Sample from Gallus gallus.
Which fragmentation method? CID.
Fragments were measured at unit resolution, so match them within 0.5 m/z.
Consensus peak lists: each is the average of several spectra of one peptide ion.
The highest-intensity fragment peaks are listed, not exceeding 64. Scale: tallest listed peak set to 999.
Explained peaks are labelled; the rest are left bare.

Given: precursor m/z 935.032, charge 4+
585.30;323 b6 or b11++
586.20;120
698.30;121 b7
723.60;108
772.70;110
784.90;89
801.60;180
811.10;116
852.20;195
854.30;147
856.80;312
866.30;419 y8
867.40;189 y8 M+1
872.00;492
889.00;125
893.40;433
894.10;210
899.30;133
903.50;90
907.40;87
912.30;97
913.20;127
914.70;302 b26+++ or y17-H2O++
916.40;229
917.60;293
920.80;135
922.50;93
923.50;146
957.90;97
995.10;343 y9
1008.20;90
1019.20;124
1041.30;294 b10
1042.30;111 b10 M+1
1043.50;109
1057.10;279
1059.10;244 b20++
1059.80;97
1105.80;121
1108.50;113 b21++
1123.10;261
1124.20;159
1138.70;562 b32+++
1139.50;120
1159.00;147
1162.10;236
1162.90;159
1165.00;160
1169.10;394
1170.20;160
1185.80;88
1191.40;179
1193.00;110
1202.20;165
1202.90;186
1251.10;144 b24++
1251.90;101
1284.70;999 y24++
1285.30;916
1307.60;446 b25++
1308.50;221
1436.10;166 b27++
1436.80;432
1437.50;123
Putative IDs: {"MLAAVVLLETKPGLPILMILVDAVLKEPSMQVASF": "99%"}
Modifications: none
Chemical formula: C173H294N38O46S3
Matched intensity: 34%
Bond coverage: 10 of 34
Protein: Vitellogenin-1 (VTG1, P87498)
Protein's organism: Gallus gallus
Order not shown by the fragments: M1-L7, L8-T10, P12-L20, D22-V24, P28-V32, A33-F35